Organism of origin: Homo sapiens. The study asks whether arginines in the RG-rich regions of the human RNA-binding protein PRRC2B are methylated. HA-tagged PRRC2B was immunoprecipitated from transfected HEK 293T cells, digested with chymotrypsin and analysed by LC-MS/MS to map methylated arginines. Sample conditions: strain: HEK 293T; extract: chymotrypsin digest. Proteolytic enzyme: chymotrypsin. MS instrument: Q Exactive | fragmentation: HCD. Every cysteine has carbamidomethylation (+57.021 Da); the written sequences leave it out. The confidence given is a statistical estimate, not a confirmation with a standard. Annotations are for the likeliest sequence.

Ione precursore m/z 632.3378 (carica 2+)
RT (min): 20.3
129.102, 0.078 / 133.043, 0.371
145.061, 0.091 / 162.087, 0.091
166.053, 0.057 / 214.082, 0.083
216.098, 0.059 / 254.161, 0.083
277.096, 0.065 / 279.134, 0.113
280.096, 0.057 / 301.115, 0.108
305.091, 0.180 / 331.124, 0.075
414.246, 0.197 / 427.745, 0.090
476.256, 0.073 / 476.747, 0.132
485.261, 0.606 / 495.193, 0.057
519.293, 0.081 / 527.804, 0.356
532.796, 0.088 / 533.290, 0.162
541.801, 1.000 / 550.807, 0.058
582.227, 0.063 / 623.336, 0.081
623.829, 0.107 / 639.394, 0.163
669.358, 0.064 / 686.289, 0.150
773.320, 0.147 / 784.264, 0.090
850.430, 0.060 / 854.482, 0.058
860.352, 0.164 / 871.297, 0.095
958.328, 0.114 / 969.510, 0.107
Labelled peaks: int. SQ 216.098, int. SQD 331.124, b3 414.246, b7++ 427.745, b8-H2O++ 476.256, b8-NH3++ 476.747, b8++ 485.261, b9-H2O++ 532.796, b9-NH3++ 533.290, b9++ 541.801, prec-H2O++ 623.336, prec-NH3++ 623.829, b5 639.394, int. PKSQDI 669.358, y7 850.430, b7 854.482, b8 969.510
ID: RKEPKSQDIY
Conf.: high
Modified residues: none; Precursor mass error: -0.7 ppm; Share of listed intensity explained: 53%; Backbone bonds with an ion: 5 of 9; Measured neutral mass: 1262.661 Da